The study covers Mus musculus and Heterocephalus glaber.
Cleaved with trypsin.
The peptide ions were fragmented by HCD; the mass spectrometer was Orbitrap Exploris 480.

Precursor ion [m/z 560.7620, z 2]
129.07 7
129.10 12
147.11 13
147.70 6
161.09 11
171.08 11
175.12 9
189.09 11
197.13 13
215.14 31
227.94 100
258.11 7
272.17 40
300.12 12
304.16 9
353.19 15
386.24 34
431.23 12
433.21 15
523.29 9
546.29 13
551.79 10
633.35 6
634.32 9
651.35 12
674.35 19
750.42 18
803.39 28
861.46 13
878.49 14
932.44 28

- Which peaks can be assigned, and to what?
  a2 = 161.09; b2-H2O = 171.08; y1 = 175.12; b2 = 189.09; b3-H2O = 300.12; y2 = 304.16; y3 = 433.21; y4 = 546.29; y5 = 674.35; y6 = 803.39; y7 = 932.44

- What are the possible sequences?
  STEEQLEER (prob. 0.99)

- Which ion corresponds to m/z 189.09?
  m/z 189.09 corresponds to b2, i.e. the first 2 residues (ST), charge 1+.